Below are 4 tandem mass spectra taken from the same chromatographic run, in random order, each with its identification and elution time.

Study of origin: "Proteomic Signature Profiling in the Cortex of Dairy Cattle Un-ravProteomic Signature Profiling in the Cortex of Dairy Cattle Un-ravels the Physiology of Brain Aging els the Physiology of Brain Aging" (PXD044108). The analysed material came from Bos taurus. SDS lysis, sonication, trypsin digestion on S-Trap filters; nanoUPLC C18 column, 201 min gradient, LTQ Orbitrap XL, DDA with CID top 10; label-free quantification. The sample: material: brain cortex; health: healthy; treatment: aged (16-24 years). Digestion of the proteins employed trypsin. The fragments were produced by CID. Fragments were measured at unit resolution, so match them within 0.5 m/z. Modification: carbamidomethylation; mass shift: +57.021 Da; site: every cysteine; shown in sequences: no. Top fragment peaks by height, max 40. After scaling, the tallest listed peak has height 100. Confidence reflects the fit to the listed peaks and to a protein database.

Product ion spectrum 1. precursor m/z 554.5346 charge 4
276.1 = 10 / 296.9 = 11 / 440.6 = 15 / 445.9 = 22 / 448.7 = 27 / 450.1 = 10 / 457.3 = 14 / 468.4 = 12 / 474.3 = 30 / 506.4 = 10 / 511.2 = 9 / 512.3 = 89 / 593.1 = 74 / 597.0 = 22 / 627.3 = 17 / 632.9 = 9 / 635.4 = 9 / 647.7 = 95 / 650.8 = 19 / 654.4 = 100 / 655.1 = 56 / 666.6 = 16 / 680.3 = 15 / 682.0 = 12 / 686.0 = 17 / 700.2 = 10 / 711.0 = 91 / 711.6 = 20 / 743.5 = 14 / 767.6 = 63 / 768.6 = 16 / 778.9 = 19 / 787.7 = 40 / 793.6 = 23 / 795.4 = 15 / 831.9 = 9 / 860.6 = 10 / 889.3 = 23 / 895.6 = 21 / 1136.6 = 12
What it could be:
#1 CDYGWLLDASVRHPVTVAR | 0.99
Assignments: 597.0: y11++ | 654.4: y12++ | 711.0: y13++ | 474.3: y13+++ | 767.6: y14++ | 860.6: y15++ | 889.3: y16++ | 593.1: y16+++ | 647.7: y17+++ | 686.0: y18+++ | 276.1: b2 | 795.4: b6 | 787.7: b13++ | 468.4: y8++ or y13-H2O+++ | 512.3: y14+++ or b8++
RT: 120.0 min

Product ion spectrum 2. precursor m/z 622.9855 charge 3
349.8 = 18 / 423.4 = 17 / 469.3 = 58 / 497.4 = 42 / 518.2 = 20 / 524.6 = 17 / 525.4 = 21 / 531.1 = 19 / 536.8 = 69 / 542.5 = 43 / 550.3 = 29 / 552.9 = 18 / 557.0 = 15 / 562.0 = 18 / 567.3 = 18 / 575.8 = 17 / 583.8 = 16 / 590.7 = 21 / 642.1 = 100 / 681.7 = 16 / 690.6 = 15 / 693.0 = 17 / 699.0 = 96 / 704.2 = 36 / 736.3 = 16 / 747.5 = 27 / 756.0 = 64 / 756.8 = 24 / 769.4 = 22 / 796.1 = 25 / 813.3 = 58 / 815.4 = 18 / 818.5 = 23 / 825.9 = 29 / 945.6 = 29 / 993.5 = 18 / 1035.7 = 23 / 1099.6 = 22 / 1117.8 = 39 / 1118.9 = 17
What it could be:
#1 ELNNNCEPVVTQPKPK | 0.99
Assignments: 469.3: y4 | 349.8: y6++ | 993.5: y9 | 497.4: y9++ | 562.0: y10++ | 642.1: y11++ | 699.0: y12++ | 756.0: y13++ | 813.3: y14++ | 542.5: y14+++ | 552.9: y10-H2O++ | 567.3: b5-H2O
RT: 59.1 min

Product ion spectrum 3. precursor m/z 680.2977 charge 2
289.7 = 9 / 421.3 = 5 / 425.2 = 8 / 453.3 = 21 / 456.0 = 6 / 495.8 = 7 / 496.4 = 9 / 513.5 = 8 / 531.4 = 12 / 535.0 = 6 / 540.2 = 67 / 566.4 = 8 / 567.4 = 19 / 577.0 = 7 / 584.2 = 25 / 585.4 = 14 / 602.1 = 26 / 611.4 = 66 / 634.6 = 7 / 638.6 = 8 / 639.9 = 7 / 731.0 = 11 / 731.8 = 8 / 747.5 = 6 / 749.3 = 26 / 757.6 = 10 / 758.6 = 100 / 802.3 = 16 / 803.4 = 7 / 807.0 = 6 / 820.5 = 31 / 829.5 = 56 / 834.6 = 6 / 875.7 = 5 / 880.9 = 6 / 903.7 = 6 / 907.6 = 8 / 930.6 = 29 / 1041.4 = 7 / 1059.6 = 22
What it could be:
#1 DGQETAFASYDR | 0.99
Assignments: 453.3: y3 | 540.2: y4 | 611.4: y5 | 758.6: y6 | 829.5: y7 | 930.6: y8 | 1059.6: y9 | 531.4: b5 | 749.3: b7 | 820.5: b8 | 907.6: b9 | 513.5: b5-H2O | 802.3: b8-H2O
RT: 74.3 min

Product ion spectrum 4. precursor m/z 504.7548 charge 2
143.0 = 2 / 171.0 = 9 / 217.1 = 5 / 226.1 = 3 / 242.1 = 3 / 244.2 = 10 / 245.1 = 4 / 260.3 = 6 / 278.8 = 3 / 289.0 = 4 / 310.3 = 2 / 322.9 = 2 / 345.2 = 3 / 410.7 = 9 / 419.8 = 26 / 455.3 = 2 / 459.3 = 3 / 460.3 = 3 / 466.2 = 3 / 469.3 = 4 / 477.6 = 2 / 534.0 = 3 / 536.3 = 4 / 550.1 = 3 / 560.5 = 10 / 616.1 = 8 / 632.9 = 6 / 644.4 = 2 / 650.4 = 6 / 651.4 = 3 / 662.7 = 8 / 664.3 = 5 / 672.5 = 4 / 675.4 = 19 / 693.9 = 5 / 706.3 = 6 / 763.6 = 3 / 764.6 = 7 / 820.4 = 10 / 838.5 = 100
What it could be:
#1 AVYDTNPTK | 0.99
Assignments: 345.2: y3 | 459.3: y4 | 560.5: y5 | 675.4: y6 | 838.5: y7 | 419.8: y7++ | 469.3: y8++ | 171.0: b2 | 664.3: b6 | 820.4: y7-H2O | 410.7: y7-H2O++ | 143.0: a2
RT: 47.5 min